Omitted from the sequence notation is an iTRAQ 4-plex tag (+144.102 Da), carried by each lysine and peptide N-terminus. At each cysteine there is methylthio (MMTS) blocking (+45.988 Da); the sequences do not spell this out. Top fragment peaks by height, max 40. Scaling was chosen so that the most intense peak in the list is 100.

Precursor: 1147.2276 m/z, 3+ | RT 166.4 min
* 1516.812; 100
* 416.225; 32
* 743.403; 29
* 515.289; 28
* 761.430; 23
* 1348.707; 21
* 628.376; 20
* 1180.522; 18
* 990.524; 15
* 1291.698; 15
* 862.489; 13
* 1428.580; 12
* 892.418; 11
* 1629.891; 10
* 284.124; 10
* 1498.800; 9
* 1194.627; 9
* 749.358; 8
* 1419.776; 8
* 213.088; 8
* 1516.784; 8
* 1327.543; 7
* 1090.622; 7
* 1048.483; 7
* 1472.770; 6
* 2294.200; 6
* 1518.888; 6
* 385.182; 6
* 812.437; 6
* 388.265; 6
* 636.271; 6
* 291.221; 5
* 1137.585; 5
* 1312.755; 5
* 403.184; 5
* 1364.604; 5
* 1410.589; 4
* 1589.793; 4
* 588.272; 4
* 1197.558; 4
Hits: {"GVDVIDCSSGGM[Oxidation]TPDAVIPAGPGFQTPFASAIR": "99%"}
Elemental formula: C146[13C]3H235N38[15N]O48S3; Theoretical neutral mass: 3438.6380 Da; Intensity explained: 60%; Cleavages seen: 17 of 32; Precursor neutral mass: 3438.661 Da; Order not fixed by the main ion series: G1-D3, S8-G11, P14-V17, P19-A20, P27-R33
Fragment ions: 213.088 (int(PD)) | 284.124 (int(PDA)) | 416.225 (b3) | 515.289 (b4) | 628.376 (b5) | 743.403 (b6) | 761.430 (y7) | 862.489 (y8) | 892.418 (b7) | 990.524 (y9) | 1137.585 (y10) | 1180.522 (b11) | 1194.627 (y11) | 1291.698 (y12) | 1327.543 (b12) | 1348.707 (y13) | 1410.589 (b13-H2O) | 1428.580 (b13) | 1498.800 (y15-H2O) | 1516.784 (y15) | 1629.891 (y16)

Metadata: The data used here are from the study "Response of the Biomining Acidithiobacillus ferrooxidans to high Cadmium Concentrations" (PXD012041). Taxonomy: Acidithiobacillus ferrooxidans ATCC 53993. Recorded for this sample: strain: ATCC 53993; material: cells; itraq mix: control (114), adapted to 100 mM CdSO4 (115), 60 min shock in 75 mM CdSO4 (116). Cleavage enzyme: trypsin. The peptides were measured on TripleTOF 5600.